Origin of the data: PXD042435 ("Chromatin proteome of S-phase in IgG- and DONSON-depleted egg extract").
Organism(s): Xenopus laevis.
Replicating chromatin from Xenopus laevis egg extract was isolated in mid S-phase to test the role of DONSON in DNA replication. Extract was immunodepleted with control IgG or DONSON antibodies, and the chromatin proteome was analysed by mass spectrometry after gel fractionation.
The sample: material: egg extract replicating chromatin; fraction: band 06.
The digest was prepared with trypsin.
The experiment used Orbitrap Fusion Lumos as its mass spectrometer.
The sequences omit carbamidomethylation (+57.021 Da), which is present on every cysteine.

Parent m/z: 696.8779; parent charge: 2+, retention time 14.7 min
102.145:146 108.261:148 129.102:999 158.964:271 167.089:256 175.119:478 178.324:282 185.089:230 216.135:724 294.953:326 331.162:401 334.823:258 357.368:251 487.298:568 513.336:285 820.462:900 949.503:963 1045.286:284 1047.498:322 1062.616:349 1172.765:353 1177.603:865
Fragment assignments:
| m/z | ion |
|---|---|
| 175.119 | y1 |
| 487.298 | y4 |
| 820.462 | y7 |
| 949.503 | y8 |
| 1177.603 | y10 |
| 216.135 | b2 |
| 331.162 | b3 |
Peptide candidates:
1. SKDIEGLYPSKR: almost certain, 99%
Mods: none
Theoretical neutral mass: 1391.7409 Da
Share of listed intensity explained: 51%
Bonds covered: 6 of 11